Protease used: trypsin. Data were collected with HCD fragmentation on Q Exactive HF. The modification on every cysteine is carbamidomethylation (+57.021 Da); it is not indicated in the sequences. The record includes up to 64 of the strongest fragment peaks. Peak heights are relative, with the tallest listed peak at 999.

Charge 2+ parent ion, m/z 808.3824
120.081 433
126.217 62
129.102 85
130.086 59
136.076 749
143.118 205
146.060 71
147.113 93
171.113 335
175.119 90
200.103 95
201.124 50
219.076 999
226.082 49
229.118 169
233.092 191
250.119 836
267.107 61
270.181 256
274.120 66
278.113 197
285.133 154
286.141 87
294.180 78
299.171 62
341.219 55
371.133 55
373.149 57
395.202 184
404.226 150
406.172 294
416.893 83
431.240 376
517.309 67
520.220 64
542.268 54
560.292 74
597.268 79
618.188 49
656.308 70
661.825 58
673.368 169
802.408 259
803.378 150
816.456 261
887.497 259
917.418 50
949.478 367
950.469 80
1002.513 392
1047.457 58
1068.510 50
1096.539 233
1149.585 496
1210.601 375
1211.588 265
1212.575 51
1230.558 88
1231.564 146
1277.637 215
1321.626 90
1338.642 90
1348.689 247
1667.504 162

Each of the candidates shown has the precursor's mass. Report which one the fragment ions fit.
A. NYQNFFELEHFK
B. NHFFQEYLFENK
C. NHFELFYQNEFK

A
How many b and y ions does each candidate match? 12 for A, 1 for B and 3 for C.

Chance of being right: 99%
Fragment ions:
- y1, 147.113
- y2, 294.180
- y3, 431.240
- y5, 673.368
- y6, 802.408
- y7, 949.478
- y8, 1096.539
- y9, 1210.601
- y10, 1338.642
- b2, 278.113
- b3, 406.172
- b4, 520.220
- y1-H2O, 129.102
- y1-NH3, 130.086
- y4-H2O, 542.268
- y10-NH3, 1321.626
- a2, 250.119
- int EH, 267.107
- int HF, 285.133
- immonium F, 120.081
- immonium Y, 136.076